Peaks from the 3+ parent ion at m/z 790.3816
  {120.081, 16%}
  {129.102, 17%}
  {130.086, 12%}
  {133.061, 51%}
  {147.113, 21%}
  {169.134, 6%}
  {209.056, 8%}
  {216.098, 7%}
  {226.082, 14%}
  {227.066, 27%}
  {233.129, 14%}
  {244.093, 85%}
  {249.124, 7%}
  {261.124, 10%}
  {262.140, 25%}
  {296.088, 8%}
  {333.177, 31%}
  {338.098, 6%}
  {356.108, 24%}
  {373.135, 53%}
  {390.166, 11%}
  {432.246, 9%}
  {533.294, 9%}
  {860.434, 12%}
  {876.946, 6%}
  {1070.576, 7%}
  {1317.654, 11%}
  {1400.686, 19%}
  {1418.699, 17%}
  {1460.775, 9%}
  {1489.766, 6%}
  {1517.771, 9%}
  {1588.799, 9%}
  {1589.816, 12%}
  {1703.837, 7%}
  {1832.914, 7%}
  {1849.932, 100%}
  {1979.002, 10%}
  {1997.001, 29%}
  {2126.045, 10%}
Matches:
  DQEFPYEFSRPLPTETVADK (prob. 0.99)
PTMs: none
Chemical formula: C107H157N25O36
Calculated monoisotopic mass: 2368.1223 Da
Matched intensity: 78%
Bond coverage: 13 of 19
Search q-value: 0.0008
Protein match: Large ribosomal subunit protein mL42 (SFRICE_009326, A0A2H1X136)
Protein positions: 38-57
Protein's organism: Spodoptera frugiperda
Precursor neutral mass: 2368.123 Da
Fragment annotation:
| m/z | ion |
|---|---|
| 1849.932 | y16 |
| 244.093 | b2 |
| 373.135 | b3 |
| 333.177 | y3 |
| 1997.001 | y17 |
| 227.066 | b2-NH3 |
| 262.140 | y2 |
| 356.108 | b3-NH3 |
| 147.113 | y1 |
| 129.102 | y1-H2O |
| 120.081 | Imm-F |
| 233.129 | PY-CO internal |
| 226.082 | b2-H2O |
| 860.434 | y8 |
| 1589.816 | y14 |
| 130.086 | y1-NH3 |
| 390.166 | PYE internal |
| 1979.002 | y17-H2O |
| 261.124 | PY internal |
| 2126.045 | y18 |
| 1460.775 | y13 |
| 533.294 | y5 |
| 432.246 | y4 |
| 1070.576 | y10 |
| 1832.914 | y16-NH3 |
| 216.098 | a2 |
| 876.946 | y15^2+ |

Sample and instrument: The study covers Spodoptera frugiperda and Trichoplusia ni. Recorded for this sample: strain: Sf21; material: cells; extract: tryptic peptides, high pH reversed-phase prefractionated; method: MaxQuant Andromeda peak list, HCD FTMS. Digest: trypsin. Multiply charged fragments may be listed at their singly charged m/z, since the data were charge-deconvoluted.